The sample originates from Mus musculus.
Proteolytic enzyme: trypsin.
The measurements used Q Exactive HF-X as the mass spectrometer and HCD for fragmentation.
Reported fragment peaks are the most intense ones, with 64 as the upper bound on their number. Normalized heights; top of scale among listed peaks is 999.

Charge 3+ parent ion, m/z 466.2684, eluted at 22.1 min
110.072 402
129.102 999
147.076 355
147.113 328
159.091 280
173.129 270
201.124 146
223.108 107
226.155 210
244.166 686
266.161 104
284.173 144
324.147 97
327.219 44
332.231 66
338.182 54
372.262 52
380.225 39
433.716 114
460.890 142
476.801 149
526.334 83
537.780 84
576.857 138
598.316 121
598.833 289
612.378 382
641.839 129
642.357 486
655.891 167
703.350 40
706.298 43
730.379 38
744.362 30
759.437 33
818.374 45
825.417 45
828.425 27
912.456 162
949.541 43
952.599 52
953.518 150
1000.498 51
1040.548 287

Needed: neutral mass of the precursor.
First m/z − 1.00728, then × 3: 1395.783 Da.

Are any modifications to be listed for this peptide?
None to report.

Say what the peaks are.
* 129.102 = y1-H2O
* 147.113 = y1
* 173.129 = a2
* 201.124 = b2
* 226.155 = y2-H2O
* 244.166 = y2
* 327.219 = y6^2
* 372.262 = y3
* 598.833 = y11^2
* 642.357 = y12^2
* 744.362 = b7
* 912.456 = b9

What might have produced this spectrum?
LSGNTRDPALKPK (0.99)

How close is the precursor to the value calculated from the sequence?
Referenced to the computed m/z of 466.2684, the error is 0.0 ppm.